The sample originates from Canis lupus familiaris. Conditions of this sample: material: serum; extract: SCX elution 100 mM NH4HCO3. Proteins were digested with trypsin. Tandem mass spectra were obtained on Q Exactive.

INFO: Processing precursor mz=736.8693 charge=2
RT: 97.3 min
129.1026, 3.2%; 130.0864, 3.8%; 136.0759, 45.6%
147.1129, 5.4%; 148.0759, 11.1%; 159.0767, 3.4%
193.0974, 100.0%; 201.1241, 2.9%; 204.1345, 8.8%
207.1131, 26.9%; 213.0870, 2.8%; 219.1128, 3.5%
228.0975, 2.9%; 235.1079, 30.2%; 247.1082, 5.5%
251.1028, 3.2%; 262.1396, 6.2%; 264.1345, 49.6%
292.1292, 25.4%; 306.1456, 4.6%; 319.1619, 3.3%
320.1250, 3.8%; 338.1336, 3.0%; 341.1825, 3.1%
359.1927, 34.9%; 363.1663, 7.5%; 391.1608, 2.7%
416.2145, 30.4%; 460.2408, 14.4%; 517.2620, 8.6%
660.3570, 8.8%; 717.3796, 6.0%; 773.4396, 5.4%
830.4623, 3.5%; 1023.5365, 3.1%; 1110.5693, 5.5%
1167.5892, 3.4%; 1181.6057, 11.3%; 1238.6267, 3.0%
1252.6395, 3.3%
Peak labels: y1 +K (147.1129); y2 +D (262.1396); y3 +P (359.1927); y4 +T (460.2408); y6 +SL (660.3570); y7 +L (773.4396); y9 +SY (1023.5365); y10 +S (1110.5693); y11 +A (1181.6057); y12 +A (1252.6395); b2 +[+57.0215]-YA (292.1292); b3 +A (363.1663); y1-H2O (129.1026); y1-NH3 (130.0864); y3-H2O (341.1825); a1 (193.0974); a2 (264.1345); internal AS (159.0767); internal LS (201.1241); internal PD (213.0870); internal SY (251.1028); internal SSY-H2O (320.1250); internal SSY (338.1336); imm. Y (136.0759)
Candidates:
#1 [+57.0215]-YAASSYLSLTPDK	fair, 75%
#2 something unlisted	speculative, 25%